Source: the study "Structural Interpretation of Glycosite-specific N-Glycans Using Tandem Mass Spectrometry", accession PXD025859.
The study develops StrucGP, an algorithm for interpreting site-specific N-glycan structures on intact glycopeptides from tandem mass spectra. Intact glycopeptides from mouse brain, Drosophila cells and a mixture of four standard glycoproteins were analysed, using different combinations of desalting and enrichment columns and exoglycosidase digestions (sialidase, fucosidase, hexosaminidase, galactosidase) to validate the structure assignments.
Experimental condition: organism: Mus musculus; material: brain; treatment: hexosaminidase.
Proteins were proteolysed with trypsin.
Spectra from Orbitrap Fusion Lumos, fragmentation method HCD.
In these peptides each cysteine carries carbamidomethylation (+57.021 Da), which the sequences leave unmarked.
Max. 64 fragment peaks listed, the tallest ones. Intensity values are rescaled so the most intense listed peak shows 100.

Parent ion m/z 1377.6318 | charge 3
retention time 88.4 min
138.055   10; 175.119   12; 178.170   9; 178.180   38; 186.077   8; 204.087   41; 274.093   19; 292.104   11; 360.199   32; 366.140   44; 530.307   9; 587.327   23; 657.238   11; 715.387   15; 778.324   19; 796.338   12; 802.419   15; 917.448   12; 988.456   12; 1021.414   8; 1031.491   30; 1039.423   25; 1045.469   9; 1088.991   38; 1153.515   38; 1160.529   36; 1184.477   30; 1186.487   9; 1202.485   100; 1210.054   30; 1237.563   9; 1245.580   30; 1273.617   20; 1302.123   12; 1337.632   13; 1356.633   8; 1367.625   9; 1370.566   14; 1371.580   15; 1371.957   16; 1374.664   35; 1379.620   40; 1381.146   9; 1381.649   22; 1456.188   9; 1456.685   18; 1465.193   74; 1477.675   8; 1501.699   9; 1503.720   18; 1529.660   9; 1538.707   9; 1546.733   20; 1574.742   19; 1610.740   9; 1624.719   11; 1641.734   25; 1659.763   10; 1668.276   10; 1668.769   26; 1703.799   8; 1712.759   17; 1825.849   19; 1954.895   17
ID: DETYSSIDQYPASALALESNSNAEAETLENDSGAGGLGQR
Confidence in the match: near certain, 99%
Mods: none | Monoisotopic mass: 4129.8472 Da | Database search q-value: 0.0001 | Species: Mus musculus | Residues whose order the peaks leave open: D1-I7, P11-A12, S21-A23, G33-A34, G36-L37, G38-Q39
Fragment ions: 1202.485 b10, 1465.193 y30^2, 1153.515 y23^2, 1088.991 y22^2, 1160.529 y12, 1374.664 y14, 360.199 y3, 1184.477 b10-18, 1031.491 y11, 1210.054 y24^2, 1245.580 y25^2, 1668.769 y33^2+i, 1641.734 b15, 1039.423 b9, 587.327 y6, 1381.649 y28^2+i, 1273.617 y13, 1546.733 y31^2, 1574.742 y16, 1825.849 b17, 778.324 b7-18, 1503.720 y15, 1456.685 y30-17^2, 1712.759 b16, 1954.895 b18, 1371.957 prec-17^3, 715.387 y8, 802.419 y9, 1371.580 b12+i, 1370.566 b12, 1337.632 y27^2, 917.448 y10, 175.119 y1, 988.456 y20^2, 796.338 b7, 1302.123 y26^2, 1624.719 b15-17, 1659.763 y33-17^2, 1668.276 y33^2, 1045.469 y21^2, 1610.740 y32^2, 1381.146 y28^2, 1456.188 y30-18^2, 530.307 y5, 1703.799 y17, 1021.414 b9-18